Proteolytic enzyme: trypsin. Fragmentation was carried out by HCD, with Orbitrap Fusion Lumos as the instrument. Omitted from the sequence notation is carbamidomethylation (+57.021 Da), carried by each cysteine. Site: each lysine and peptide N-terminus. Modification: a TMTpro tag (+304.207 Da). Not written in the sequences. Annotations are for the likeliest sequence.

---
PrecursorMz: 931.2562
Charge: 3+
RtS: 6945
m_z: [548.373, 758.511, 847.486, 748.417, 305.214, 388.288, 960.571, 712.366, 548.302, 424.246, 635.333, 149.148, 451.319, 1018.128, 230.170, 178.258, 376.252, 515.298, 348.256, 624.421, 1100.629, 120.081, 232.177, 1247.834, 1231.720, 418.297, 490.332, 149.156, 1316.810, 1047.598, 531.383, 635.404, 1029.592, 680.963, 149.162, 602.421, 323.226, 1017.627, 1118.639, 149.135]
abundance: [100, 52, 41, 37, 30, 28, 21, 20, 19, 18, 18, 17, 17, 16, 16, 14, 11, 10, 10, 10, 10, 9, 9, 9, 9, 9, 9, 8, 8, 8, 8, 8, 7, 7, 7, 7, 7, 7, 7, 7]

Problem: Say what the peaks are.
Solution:
cleaved tag 305.21
a1 348.26
b1 376.25
y1 451.32
int GK 490.33
b3 548.30
y2 548.37
y6^2 624.42
b4 635.33
y7^2 680.96
b5 748.42
y4 758.51
b6 847.49
b7 960.57
b15^2 1017.63
b15^2+i 1018.13
b8-H2O 1029.59
b8 1047.60
b9-H2O 1100.63
b9 1118.64
b10 1231.72
y6 1247.83

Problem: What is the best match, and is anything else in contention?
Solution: AGDSIVLSAISILGKPLPK 0.99

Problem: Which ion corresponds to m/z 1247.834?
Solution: The ion at m/z 1247.834 is y6, corresponding to the last 6 residues (GKPLPK), charge 1+.